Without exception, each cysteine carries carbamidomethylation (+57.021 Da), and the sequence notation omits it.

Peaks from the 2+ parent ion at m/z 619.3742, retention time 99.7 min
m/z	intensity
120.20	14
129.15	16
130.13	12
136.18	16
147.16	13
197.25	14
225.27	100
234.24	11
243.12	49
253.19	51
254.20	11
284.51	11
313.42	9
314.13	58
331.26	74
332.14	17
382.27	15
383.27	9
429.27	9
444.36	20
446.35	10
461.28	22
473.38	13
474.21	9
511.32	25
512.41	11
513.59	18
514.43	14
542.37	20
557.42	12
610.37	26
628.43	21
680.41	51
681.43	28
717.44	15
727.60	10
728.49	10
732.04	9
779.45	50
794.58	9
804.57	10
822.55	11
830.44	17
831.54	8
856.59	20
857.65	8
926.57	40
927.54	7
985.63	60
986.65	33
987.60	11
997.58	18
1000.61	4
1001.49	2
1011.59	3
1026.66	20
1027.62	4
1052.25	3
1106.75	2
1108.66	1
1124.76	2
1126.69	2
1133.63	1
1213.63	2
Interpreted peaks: 147.16: y1, 234.24: y2, 331.26: y3, 444.36: y4, 557.42: y5, 628.43: y6, 727.60: y7, 856.59: y8, 985.63: y9, 253.19: b2, 382.27: b3, 511.32: b4, 681.43: b6, 794.58: b7, 129.15: y1-18, 225.27: a2, 512.41: b4 iso1, 857.65: y8 iso1, 986.65: y9 iso1
Suggested sequence: [+26.0157]-ILEEVAIIPSK
Conf.: 85%
Modifications: an acetaldehyde adduct on the N-terminus | Calculated mass: 1236.7329 Da | Matched intensity: 45% | Bonds covered: 9 of 10

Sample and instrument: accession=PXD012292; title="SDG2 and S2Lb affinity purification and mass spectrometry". Biological source: Arabidopsis thaliana. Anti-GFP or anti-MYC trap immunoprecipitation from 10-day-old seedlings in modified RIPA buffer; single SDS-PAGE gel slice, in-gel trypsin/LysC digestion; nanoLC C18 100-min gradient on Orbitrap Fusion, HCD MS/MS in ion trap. Enzyme used for proteolysis: trypsin. Instrument used: Orbitrap Fusion. Fragment tolerance: 0.5 m/z.